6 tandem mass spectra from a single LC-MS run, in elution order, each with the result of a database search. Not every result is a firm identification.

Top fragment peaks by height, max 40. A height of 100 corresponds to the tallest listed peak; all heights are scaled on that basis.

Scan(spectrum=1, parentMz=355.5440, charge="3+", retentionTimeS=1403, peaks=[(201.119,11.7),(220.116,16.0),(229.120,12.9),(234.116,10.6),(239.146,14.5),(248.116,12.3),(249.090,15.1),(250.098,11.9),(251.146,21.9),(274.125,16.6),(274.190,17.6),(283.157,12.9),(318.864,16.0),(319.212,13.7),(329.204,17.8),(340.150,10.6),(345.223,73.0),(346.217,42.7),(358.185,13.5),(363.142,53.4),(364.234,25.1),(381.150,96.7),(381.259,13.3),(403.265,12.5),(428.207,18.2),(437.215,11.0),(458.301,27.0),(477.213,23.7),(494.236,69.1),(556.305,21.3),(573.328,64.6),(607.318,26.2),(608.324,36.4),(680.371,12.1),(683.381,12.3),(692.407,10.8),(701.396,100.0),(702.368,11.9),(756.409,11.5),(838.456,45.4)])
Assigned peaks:
y6 701.40
internal-HQD 381.15
y3 345.22
internal-LHQD 494.24
y5 573.33
y7 838.46
b3-H2O 346.22
y4 458.30
b5 607.32
b3 364.23
y5-NH3 556.31
y2 274.19
internal-DL 229.12
y6-H2O 683.38
Proposed peptide: LLHQDLAVR
Match confidence: 0.99
Next best: nothing close
Mass error: -3.4 ppm | Intensity explained: 60% | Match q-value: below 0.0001

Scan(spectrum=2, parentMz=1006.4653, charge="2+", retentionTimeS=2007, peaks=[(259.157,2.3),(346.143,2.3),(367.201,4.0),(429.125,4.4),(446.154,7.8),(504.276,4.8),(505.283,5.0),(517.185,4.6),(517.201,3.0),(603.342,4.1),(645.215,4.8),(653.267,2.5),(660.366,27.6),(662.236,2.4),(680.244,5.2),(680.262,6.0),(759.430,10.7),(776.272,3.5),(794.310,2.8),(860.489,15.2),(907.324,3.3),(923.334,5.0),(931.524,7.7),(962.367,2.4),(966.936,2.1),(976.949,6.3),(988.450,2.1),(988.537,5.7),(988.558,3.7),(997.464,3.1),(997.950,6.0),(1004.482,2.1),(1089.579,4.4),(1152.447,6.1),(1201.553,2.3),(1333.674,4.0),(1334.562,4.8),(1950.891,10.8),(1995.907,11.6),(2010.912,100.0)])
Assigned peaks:
y6 660.37
y8 860.49
y7 759.43
b4 446.15
y9 931.52
b11 1152.45
p-NH3++ 997.95
y10 988.54
b6 680.24
b8 923.33
y4 504.28
b13-H2O 1334.56
b5 517.19
y11 1089.58
b4-NH3 429.13
y5 603.34
b7-H2O 776.27
p-H2O++ 997.46
b7 794.31
b6-H2O 662.24
Proposed peptide: NDTDAYNETGATVGVDLTR
Match confidence: 0.99
Next best: nothing close
Mass error: +1.5 ppm | Intensity explained: 43% | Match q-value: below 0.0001

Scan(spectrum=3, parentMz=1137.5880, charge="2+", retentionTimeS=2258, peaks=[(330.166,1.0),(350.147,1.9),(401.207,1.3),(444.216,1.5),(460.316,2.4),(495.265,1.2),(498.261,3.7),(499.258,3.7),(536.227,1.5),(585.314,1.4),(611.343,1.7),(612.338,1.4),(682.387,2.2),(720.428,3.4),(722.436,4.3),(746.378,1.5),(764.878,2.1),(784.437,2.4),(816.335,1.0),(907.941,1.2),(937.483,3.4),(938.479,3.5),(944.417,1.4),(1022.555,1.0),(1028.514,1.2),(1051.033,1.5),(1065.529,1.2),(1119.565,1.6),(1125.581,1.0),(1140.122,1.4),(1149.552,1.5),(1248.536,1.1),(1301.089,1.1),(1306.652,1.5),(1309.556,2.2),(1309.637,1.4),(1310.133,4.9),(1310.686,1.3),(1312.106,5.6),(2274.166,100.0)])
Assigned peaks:
p 2274.17
b5 498.26
y6 720.43
y16++ 937.48
y4 460.32
b7 682.39
b6 611.34
y12++ 746.38
b4 401.21
b16++ 907.94
y18-H2O++ 1028.51
b3 330.17
b11 1125.58
Proposed peptide: LSEAPIATDQVEYHPYLSLK
Match confidence: 0.90
Next best: nothing close
Mass error: +1.5 ppm | Intensity explained: 69% | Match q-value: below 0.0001

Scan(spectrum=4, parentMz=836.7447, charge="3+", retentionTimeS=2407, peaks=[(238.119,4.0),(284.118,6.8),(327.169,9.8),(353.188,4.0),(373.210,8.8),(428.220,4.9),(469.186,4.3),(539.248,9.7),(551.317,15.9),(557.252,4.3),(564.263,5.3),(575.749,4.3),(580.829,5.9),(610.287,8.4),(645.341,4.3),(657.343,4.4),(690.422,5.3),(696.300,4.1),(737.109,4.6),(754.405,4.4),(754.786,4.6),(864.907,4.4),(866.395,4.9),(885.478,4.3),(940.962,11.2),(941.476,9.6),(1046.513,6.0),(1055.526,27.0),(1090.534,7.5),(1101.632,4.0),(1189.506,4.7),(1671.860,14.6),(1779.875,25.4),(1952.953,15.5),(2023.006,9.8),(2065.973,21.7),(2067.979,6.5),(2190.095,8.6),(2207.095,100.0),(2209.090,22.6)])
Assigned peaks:
y21 2207.10
y20++ 1055.53
y16 1779.88
y10++ 551.32
y17++ 940.96
y19 2023.01
b6-H2O 539.25
y21-NH3 2190.10
b7-H2O 610.29
y20-H2O++ 1046.51
y6 690.42
b6 557.25
y12++ 645.34
y10 1101.63
Proposed peptide: ETAPSAATPDMFMGPEGKPLSFVK
Match confidence: 0.90
Next best: nothing close
Mass error: +1.8 ppm | Intensity explained: 55% | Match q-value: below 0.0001

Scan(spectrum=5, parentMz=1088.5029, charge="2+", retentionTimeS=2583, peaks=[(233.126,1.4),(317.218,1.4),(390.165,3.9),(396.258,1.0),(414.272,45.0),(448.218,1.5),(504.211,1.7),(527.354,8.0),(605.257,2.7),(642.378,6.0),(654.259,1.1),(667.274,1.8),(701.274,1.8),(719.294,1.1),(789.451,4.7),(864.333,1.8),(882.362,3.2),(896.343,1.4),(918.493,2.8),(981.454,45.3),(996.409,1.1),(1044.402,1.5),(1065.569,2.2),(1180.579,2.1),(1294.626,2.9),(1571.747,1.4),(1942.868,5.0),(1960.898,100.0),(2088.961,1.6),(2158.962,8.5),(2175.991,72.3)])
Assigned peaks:
y16 1960.90
p 2175.99
y4 414.27
y5 527.35
y6 642.38
y16-H2O 1942.87
y7 789.45
internal-PYE 390.17
b7 882.36
y11 1294.63
y8 918.49
b5 605.26
y9 1065.57
y10 1180.58
internal-PYENY 667.27
internal-PYEN 504.21
y17 2088.96
y13 1571.75
y3 317.22
b8 996.41
b6 719.29
y4-H2O 396.26
Proposed peptide: SQPYENYNDFEFDIPLGK
Match confidence: 0.99
Next best: nothing close
Mass error: +5.3 ppm | Intensity explained: 81% | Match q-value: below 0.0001

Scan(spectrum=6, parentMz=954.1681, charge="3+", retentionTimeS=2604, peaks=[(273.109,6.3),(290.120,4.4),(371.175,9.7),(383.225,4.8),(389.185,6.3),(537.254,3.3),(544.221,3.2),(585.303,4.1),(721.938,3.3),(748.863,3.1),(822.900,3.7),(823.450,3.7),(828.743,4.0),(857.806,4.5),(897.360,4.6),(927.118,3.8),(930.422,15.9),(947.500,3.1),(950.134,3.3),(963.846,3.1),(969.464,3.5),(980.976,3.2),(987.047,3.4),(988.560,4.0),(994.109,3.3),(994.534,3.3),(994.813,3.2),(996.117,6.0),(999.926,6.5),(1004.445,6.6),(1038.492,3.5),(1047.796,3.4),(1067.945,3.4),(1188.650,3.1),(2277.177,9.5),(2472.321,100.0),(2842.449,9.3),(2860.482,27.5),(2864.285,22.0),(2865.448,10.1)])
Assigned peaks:
y24 2472.32
p 2860.48
b4-H2O 371.18
b4 389.19
y25+++ 857.81
b3 290.12
b6 585.30
y19++ 987.05
Proposed peptide: AMSVPVTSDTAVGGFILPGDRVDVLSTR
Match confidence: 0.60
Next best: nothing close

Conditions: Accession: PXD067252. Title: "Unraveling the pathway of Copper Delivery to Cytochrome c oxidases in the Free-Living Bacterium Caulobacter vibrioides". Sample species: Caulobacter vibrioides NA1000. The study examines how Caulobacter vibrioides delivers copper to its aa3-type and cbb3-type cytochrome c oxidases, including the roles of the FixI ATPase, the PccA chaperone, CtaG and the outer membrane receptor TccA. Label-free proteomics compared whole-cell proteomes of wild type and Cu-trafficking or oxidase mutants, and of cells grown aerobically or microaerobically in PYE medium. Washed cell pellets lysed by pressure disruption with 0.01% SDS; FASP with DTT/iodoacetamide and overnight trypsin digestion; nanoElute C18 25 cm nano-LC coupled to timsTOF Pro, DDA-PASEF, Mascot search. Recorded for this sample: strain: NA1000; material: whole cells. Proteins were cut into peptides with trypsin. Acquired on timsTOF Pro.